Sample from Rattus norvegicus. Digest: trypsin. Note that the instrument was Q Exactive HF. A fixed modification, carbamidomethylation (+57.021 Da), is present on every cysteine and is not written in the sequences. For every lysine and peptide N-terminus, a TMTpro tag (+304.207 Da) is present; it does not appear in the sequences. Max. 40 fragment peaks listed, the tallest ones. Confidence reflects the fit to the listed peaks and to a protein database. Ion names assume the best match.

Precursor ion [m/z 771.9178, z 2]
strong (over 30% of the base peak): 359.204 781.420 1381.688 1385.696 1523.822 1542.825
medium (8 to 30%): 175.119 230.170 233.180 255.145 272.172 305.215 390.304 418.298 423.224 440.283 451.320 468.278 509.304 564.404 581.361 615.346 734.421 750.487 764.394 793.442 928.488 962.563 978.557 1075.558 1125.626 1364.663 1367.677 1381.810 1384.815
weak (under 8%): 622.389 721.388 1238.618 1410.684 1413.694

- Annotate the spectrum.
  [(175.12, "y(1) +R"), (272.17, "y(2) +P"), (359.20, "y(3) +S"), (781.42, "y(7)"), (928.49, "y(8) +F"), (1075.56, "y(9) +F"), (468.28, "b(1) +Y"), (615.35, "b(2) +F"), (255.15, "y(2)-NH3"), (764.39, "y(7)-NH3"), (440.28, "a(1)"), (734.42, "a(3)"), (1542.83, "precursor"), (423.22, "PPLD internal"), (305.22, "whole tag")]

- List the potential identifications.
  YFFPPLDSPR - confident, 99%

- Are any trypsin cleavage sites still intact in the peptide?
  There are none.

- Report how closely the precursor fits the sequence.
  The calculated m/z comes out at 771.9174, for an error of +0.5 ppm.

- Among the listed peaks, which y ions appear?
  y1, y2, y3, y7, y8 and y9.

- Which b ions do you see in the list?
  b1 and b2.